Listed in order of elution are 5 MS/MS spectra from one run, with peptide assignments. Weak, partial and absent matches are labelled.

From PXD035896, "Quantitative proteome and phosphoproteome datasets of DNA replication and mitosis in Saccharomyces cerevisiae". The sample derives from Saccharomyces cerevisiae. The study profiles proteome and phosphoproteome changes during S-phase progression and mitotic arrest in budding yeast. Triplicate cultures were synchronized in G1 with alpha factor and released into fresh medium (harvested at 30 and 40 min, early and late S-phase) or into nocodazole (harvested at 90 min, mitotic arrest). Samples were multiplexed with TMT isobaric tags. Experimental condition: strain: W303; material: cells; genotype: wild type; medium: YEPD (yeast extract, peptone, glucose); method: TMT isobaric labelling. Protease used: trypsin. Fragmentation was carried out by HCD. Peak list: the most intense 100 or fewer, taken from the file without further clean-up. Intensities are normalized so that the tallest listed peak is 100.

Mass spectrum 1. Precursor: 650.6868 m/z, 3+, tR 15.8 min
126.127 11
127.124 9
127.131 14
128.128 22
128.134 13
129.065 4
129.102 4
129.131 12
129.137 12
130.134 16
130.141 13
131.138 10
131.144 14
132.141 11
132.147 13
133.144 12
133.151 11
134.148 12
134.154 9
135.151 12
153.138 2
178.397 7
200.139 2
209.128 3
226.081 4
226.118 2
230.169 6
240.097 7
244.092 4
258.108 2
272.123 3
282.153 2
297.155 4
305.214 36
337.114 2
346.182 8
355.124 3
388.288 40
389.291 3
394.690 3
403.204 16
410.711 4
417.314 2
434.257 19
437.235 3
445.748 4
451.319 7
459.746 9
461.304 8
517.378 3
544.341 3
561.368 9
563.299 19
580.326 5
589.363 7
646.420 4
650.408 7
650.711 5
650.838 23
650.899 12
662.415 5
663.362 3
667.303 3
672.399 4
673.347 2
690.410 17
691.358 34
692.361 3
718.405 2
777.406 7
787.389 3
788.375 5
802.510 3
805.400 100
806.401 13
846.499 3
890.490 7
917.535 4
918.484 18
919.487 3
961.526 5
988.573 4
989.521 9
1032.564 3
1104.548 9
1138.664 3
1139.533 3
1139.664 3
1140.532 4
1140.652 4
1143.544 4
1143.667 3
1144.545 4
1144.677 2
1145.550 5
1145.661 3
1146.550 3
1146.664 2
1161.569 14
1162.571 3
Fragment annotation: -
Plausible peptides: no reliable match

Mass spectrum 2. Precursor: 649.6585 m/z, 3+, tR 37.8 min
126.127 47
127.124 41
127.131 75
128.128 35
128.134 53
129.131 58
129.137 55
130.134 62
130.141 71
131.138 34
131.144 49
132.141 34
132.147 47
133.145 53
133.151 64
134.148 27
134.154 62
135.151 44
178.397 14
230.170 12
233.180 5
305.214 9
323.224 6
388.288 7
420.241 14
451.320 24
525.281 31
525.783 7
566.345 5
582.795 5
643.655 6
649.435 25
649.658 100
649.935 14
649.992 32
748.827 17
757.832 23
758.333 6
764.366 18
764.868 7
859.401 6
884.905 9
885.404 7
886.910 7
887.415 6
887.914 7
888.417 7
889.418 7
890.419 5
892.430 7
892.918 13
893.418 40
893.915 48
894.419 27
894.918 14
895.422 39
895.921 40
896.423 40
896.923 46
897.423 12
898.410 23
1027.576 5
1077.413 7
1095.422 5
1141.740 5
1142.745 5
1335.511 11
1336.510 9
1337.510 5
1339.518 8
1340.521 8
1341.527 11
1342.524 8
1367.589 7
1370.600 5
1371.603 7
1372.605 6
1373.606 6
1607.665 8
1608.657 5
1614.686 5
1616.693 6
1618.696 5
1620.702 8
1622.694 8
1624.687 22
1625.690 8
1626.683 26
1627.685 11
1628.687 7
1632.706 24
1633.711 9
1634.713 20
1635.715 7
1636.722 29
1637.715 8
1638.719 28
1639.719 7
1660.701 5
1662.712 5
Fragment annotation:
ion	m/z
y_1 +K(+304.21)	451.320
y_2 +D	566.345
y_6	1027.576
y_7^2 +D(+21.98)	582.795
y_10^2 +FSE	764.366
b_1 +(+304.21)-D	420.241
parent-18^3	643.655
parent^3	649.658
cleaved tag	305.214
reporter	126.127
reporter	127.124
reporter	127.131
reporter	128.128
reporter	128.134
reporter	129.131
reporter	129.137
reporter	130.134
reporter	130.141
reporter	131.138
reporter	131.144
reporter	132.141
reporter	132.147
reporter	133.145
reporter	133.151
reporter	134.148
reporter	134.154
reporter	135.151
parent^3+i	649.992
y_10^2+i	764.868
Plausible peptides:
  (+304.21)-DFSEDLNSFDK(+304.21) with a sodium ion in place of a proton (+21.982 Da); the site is not settled, probability 40%
  another sequence or form, probability 60%

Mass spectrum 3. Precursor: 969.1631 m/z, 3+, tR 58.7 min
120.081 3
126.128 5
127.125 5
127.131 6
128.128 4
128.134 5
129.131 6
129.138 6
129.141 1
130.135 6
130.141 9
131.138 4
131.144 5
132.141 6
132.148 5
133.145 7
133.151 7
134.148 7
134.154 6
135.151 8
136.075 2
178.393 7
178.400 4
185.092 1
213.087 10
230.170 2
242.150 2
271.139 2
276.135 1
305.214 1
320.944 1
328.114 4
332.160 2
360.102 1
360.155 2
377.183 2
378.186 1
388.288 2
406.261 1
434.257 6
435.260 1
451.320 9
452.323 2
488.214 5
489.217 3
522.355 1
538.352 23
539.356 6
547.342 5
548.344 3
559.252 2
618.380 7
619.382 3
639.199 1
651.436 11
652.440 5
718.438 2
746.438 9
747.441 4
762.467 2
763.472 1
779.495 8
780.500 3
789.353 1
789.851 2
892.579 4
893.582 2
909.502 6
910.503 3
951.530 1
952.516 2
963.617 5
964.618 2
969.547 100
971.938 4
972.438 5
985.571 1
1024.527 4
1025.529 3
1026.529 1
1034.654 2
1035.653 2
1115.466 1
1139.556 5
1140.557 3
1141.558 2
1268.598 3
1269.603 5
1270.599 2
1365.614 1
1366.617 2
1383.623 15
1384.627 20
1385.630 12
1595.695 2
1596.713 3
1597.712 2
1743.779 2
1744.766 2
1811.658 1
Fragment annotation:
ion	m/z
y_1 +K(+304.21)	451.320
y_2 +S	538.352
y_3 +L	651.436
y_4 +Q	779.495
y_5 +L	892.579
y_6 +A	963.617
y_7 +A	1034.654
b_1 +(+304.21)-E	434.257
b_2 +L	547.342
b_3 +A	618.380
b_4 +Q	746.438
b_5 +Y	909.502
b_6 +D	1024.527
b_7 +D	1139.556
b_8 +E	1268.598
b_9 +D	1383.623
b_11 +PD	1595.695
y_4-17	762.467
b_9-18	1365.614
a_1	406.261
a_4	718.438
DP-28 internal	185.092
DP internal	213.087
LQ internal	242.150
QAA internal	271.139
FQ internal	276.135
DPD internal	328.114
DDE internal	360.102
PDF internal	360.155
PDFQ internal	488.214
PDFQA internal	559.252
immonium F	120.081
immonium Y	136.075
cleaved tag	305.214
reporter	126.128
reporter	127.125
reporter	127.131
reporter	128.128
reporter	128.134
reporter	129.131
reporter	129.138
reporter	129.141
reporter	130.135
reporter	130.141
reporter	131.138
reporter	131.144
reporter	132.141
reporter	132.148
reporter	133.145
reporter	133.151
reporter	134.148
reporter	134.154
reporter	135.151
b_1+i	435.260
y_1+i	452.323
PDFQ internal+i	489.217
y_2+i	539.356
b_2+i	548.344
b_3+i	619.382
y_3+i	652.440
b_4+i	747.441
y_4-17+i	763.472
y_4+i	780.500
y_5+i	893.582
b_5+i	910.503
y_6+i	964.618
b_6+i	1025.529
b_6+2i	1026.529
y_7+i	1035.653
b_7+i	1140.557
b_7+2i	1141.558
b_8+i	1269.603
b_8+2i	1270.599
b_9-18+i	1366.617
b_9+i	1384.627
b_9+2i	1385.630
Plausible peptides:
  (+304.21)-ELAQYDDEDPDFQAALQLSK(+304.21) via the M+1 peak, probability 98%
Molecular formula: C116[13C]14H200N26[15N]4O44; Bonds covered: 17 of 19; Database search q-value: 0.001; Residues the ladder does not order: P10-D11, F12-Q13

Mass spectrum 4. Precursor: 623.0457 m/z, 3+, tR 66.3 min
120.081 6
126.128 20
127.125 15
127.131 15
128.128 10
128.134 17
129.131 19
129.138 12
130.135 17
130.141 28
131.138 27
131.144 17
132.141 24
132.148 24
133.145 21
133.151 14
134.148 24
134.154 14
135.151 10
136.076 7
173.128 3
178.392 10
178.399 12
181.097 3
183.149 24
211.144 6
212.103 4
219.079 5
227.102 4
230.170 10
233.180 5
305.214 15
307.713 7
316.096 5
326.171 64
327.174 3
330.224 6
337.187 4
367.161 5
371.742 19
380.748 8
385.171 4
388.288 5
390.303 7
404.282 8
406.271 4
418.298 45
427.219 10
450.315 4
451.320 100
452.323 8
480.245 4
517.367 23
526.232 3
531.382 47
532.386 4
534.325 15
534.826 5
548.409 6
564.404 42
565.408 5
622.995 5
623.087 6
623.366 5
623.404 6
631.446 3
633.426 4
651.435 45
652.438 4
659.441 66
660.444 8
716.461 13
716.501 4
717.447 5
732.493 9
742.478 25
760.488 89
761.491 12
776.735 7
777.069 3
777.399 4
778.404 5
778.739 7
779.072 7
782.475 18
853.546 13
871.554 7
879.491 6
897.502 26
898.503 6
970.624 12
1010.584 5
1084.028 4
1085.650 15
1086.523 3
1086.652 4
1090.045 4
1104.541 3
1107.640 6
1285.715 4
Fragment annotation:
ion	m/z
y_1 +K(+304.21)	451.320
y_2 +L	564.404
y_3 +S	651.435
y_4 +M	782.475
y_5 +D	897.502
y_6 +I	1010.584
y_7 +P	1107.640
b_1 +(+304.21)-L	418.298
b_2 +L	531.382
b_3 +Q	659.441
b_4 +T	760.488
b_6 +PI	970.624
b_7 +D	1085.650
y_3-18	633.426
y_5-18	879.491
b_4-18	742.478
b_9-18	1285.715
a_1	390.303
a_3	631.446
a_4	732.493
PI-28 internal	183.149
PI internal	211.144
MS internal	219.079
PID internal	326.171
TPID internal	427.219
cleaved tag	305.214
reporter	126.128
reporter	127.125
reporter	127.131
reporter	128.128
reporter	128.134
reporter	129.131
reporter	129.138
reporter	130.135
reporter	130.141
reporter	131.138
reporter	131.144
reporter	132.141
reporter	132.148
reporter	133.145
reporter	133.151
reporter	134.148
reporter	134.154
reporter	135.151
PID internal+i	327.174
y_1+i	452.323
b_2+i	532.386
y_2+i	565.408
y_3+i	652.438
b_3+i	660.444
b_4+i	761.491
y_5+i	898.503
b_7+i	1086.652
Plausible peptides:
  (+304.21)-LLQTPIDMSLK(+304.21), probability 99%
Molecular formula: C72[13C]14H149N15[15N]4O23S; Precursor error: +0.4 ppm; Bonds covered: 10 of 10; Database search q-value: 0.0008; Residues the ladder does not order: none

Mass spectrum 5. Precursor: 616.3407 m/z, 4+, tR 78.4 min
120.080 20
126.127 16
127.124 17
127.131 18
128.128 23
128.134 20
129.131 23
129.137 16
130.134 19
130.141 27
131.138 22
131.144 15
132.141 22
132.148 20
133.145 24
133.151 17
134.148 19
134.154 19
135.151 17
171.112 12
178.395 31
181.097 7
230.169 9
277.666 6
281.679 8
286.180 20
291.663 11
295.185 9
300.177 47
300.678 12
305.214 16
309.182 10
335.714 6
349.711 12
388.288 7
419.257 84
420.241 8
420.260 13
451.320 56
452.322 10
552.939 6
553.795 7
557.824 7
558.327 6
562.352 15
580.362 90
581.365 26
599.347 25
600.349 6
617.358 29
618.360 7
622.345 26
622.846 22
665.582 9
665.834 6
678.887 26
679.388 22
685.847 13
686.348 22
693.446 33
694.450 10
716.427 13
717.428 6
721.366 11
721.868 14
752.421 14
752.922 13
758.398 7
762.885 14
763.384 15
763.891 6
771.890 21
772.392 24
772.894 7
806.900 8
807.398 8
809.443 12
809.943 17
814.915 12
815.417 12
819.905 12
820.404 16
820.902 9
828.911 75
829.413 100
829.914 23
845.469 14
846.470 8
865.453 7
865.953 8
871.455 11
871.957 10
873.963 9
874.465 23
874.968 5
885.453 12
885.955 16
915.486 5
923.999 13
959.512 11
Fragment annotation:
ion	m/z
y_1 +K(+304.21)	451.320
y_2 +E	580.362
y_3 +L	693.446
y_8^2	622.345
y_9^2 +I	678.887
y_10^2 +F	752.421
y_11^2 +N	809.443
y_12^2 +E	873.963
b_1 +(+304.21)-N	419.257
b_4 +PTV	716.427
b_5 +E	845.469
b_6 +N	959.512
y_2-18	562.352
y_2-18^2	281.679
y_12-17^2	865.453
b_3-18	599.347
immonium F	120.080
cleaved tag	305.214
reporter	126.127
reporter	127.124
reporter	127.131
reporter	128.128
reporter	128.134
reporter	129.131
reporter	129.137
reporter	130.134
reporter	130.141
reporter	131.138
reporter	131.144
reporter	132.141
reporter	132.148
reporter	133.145
reporter	133.151
reporter	134.148
reporter	134.154
reporter	135.151
b_1+i	420.260
y_1+i	452.322
y_2+i	581.365
b_3-18+i	600.349
y_8^2+i	622.846
y_9^2+i	679.388
y_3+i	694.450
b_4+i	717.428
y_10^2+i	752.922
y_11^2+i	809.943
b_5+i	846.470
y_12-17^2+i	865.953
Plausible peptides:
  (+304.21)-NPTVENFIEATNLLEK(+304.21) and a sodium ion in place of a proton (+21.982 Da), position not fixed by the fragments, probability 90%